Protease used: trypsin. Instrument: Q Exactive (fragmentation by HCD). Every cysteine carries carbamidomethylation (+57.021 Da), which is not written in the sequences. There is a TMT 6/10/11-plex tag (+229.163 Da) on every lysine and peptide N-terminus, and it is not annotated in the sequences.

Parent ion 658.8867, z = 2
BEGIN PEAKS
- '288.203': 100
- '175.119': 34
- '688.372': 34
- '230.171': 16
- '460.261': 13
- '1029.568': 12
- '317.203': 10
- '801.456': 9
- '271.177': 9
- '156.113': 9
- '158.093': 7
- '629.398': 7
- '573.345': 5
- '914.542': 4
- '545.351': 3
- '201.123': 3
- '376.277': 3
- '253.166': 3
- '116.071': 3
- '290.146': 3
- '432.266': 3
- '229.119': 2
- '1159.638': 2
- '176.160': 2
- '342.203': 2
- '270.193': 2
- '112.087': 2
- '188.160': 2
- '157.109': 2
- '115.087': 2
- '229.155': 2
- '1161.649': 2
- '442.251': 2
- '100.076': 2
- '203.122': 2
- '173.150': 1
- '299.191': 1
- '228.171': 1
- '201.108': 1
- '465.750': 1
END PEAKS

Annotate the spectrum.
y1 (175.119); y2 (288.203); y5 (629.398); b1 (317.203); b2 (460.261); b3 (573.345); b4 (688.372); b5 (801.456); b6 (914.542); b7 (1029.568); y1-H2O (157.109); y1-NH3 (158.093); y2-H2O (270.193); y2-NH3 (271.177); b2-H2O (442.251); a2 (432.266); a3 (545.351); int. LD-CO (201.123); int. LD (229.119); int. LDL (342.203); Imm-R-NH3 (112.087); cleaved tag (230.171)

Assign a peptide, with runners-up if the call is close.
SE[Methyl]LDLLDIR
Chance of being right: 0.85
Close rivals: SE[Methyl]IDLLDIR [0.05]